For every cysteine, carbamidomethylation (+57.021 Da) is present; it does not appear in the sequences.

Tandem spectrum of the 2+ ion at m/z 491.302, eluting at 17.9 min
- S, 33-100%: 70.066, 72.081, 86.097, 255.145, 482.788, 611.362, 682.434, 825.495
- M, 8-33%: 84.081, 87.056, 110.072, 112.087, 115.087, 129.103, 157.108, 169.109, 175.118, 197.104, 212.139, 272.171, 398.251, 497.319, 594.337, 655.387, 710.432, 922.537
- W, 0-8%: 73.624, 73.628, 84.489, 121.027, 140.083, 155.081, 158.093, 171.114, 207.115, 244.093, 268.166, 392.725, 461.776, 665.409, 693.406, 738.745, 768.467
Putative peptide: RGIAVNVPR (firm)
Modified residues: none
Formula: C42H76N16O11
Calculated mass: 980.5879 Da
Cleavages seen: 8 of 8
From protein: Pyruvate:ferredoxin oxidoreductase (nifJ, E6MEU9)
Location: 682-690
Protein's organism: Pseudoramibacter alactolyticus
Precursor neutral mass: 980.589 Da
Residues whose order the peaks leave open: none
Peak annotations:
175.118,y1+ +R
272.171,y2+ +P
655.387,y6+
768.467,y7+ +I
825.495,y8+ +G
398.251,b4+
497.319,b5+ +V
611.362,b6+ +N
710.432,b7+ +V
157.108,y1-H2O+
158.093,y1-NH3+
255.145,y2-NH3+
197.104,b2-NH3+
594.337,b6-NH3+
693.406,b7-NH3+
682.434,a7+
482.788,prec-NH3++
171.114,int(GI)
70.066,Imm-P
72.081,Imm-V
86.097,Imm-L/I
87.056,Imm-N
112.087,Imm-R-NH3

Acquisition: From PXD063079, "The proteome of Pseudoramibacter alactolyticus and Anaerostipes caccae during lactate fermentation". Species listed for the study: Anaerostipes caccae and Pseudoramibacter alactolyticus. The peptides result from digestion with trypsin. Instrument: Q Exactive; fragmentation: HCD.